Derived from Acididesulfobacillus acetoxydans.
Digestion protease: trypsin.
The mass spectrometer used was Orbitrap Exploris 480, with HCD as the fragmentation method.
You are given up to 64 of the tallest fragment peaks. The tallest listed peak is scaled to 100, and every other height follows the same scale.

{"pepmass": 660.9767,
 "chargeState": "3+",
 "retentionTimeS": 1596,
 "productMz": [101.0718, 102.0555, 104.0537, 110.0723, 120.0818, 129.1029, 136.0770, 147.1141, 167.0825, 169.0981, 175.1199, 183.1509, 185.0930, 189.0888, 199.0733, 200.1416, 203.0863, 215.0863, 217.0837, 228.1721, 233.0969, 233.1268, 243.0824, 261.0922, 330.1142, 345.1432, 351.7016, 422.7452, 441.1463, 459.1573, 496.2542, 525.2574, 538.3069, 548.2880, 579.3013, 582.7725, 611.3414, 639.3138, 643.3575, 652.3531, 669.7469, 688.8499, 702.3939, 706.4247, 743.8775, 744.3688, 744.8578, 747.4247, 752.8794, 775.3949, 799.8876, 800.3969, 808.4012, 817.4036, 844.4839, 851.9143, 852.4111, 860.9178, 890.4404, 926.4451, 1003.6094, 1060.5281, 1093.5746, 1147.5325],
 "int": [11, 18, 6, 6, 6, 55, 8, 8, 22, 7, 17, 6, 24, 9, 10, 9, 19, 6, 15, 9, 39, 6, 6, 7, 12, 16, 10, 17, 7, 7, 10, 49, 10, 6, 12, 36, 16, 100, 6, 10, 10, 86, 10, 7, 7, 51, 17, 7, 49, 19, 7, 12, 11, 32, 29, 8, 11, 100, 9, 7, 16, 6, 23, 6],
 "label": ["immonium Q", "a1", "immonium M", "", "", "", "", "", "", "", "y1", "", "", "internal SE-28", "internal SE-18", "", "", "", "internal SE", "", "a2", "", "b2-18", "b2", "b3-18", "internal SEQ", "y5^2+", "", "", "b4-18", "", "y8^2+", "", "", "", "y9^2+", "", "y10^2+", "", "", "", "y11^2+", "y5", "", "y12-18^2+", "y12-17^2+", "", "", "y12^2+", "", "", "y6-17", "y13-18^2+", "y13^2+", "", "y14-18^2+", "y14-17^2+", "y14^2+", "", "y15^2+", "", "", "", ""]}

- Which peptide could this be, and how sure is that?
  EMSEQVLDTMDLERER
Est. probability: 99%
Alternatives: none